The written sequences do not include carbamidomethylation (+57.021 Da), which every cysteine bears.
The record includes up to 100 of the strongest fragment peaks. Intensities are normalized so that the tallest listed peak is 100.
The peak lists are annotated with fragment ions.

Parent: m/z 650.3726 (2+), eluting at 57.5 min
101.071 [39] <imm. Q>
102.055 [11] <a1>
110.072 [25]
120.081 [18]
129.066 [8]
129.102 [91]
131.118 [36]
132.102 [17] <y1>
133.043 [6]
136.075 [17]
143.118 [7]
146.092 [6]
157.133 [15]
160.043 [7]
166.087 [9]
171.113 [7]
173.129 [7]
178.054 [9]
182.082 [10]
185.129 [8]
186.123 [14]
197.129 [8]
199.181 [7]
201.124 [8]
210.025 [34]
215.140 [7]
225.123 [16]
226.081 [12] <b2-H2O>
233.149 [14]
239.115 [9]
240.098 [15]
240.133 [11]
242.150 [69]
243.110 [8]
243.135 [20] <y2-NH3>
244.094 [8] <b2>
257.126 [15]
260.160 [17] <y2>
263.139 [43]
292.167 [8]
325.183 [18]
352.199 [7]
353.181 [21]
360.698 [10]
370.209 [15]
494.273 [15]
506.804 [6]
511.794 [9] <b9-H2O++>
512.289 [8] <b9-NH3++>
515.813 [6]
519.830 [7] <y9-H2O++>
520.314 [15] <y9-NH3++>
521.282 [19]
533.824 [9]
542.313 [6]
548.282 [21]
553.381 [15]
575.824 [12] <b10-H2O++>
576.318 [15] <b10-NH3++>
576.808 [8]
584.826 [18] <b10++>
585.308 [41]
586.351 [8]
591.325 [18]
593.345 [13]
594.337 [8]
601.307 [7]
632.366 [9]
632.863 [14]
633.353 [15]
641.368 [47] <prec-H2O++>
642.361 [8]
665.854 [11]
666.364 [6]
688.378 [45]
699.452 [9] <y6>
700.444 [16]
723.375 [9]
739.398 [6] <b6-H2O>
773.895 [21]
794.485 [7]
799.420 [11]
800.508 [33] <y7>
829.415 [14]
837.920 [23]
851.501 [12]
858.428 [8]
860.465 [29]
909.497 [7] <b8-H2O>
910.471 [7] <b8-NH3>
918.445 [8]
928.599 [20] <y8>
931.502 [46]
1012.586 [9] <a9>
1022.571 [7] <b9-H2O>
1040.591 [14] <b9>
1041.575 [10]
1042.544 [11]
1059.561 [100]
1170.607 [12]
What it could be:
- ENQKTRLGIQL [secure]
PTMs: none
Monoisotopic mass: 1298.7306 Da
Mass error: -0.0 ppm
Cleavages seen: 6 of 10
Source protein: Structural maintenance of chromosomes protein 1A (SMC1A, Q14683)
Species: Homo sapiens
Stretches of unproven order: E1-N2, R6-I9
Likely interfering peptide: IQQACTRPITL/2 at m/z 650.86, with 233.15 [y2] | 242.15 [b2] | 370.21 [b3] | 858.43 [b7] | 860.47 [y7] | 931.50 [y8] | 1059.56 [y9]

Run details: Sample: Homo sapiens. Experimental condition: material: prefrontal cortex, sarkosyl-insoluble filament extract; clinical group: FTLD-TDP type C; extract: sarkosyl-insoluble, chymotrypsin digest; fraction: 3. The protease here was chymotrypsin. The fragmentation method was HCD, and the measurements were made on Q Exactive Plus.